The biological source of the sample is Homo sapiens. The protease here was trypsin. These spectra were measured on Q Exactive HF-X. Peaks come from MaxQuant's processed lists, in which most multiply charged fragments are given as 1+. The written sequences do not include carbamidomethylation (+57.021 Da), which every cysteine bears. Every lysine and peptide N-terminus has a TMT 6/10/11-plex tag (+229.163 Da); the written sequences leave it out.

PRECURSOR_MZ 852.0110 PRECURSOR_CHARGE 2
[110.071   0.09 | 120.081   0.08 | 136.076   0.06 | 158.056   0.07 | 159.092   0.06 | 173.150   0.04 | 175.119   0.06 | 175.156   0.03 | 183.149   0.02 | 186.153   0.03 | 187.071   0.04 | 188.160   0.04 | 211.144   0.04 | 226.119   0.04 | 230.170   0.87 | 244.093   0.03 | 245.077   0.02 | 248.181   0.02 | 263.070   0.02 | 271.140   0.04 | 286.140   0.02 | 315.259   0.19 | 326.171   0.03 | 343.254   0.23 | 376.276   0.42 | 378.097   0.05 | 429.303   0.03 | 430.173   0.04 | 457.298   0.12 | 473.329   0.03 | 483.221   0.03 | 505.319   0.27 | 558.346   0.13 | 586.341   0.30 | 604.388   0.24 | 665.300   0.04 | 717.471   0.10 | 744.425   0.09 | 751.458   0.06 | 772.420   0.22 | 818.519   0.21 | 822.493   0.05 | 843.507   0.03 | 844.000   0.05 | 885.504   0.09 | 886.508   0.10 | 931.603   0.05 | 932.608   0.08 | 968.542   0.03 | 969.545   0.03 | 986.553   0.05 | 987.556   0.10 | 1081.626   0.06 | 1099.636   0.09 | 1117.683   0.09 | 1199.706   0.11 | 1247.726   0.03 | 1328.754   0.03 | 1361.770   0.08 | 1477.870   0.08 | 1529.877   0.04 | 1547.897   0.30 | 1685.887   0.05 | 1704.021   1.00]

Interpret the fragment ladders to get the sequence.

For the precursor at m/z 852.0110 in charge state 2+, the neutral mass is 1702.007 Da.

The y series is read from the C-terminus and starts from water plus a proton (19.018):
y1 376.276: +357.258 = K(+229.16)
y2 505.319: +129.043 = E
y3 604.388: +99.069 = V
y4 717.471: +113.083 = L/I
y5 818.519: +101.048 = T
y6 931.603: +113.084 = L/I
y7 1117.683: +186.080 = W
Gap from the last y ion to MH+: 585.33 = residues not identified by this step

b series, N-terminal residue first, counted from a proton (1.007):
b1 343.254: +342.247 = L/I with the terminal +229.16
b2 457.298: +114.044 = N
b3 586.341: +129.043 = E
b4 772.420: +186.079 = W
b5 885.504: +113.084 = L/I
b6 986.553: +101.049 = T
b7 1099.636: +113.083 = L/I
Subtracting water and the last b ion from MH+: 585.37 = residues not identified by this step

Peptide matched to the spectrum: INEWLTLVEK, computed mass 1702.007 Da. The masses do not tell L from I, so that choice is not read from the ladders.

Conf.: almost certain, 99%
Fragment annotation:
imm. W: 159.09
intact tag: 230.17
int NE: 244.09
a1: 315.26
b1: 343.25
y1: 376.28
a2: 429.30
int NEW: 430.17
b2: 457.30
y2: 505.32
a3: 558.35
b3: 586.34
y3: 604.39
y4: 717.47
a4: 744.43
b4: 772.42
y5: 818.52
b5: 885.50
b5 iso1: 886.51
y6: 931.60
b6-H2O: 968.54
b6-H2O iso1: 969.55
b6: 986.55
b7-H2O: 1081.63
b7: 1099.64
y7: 1117.68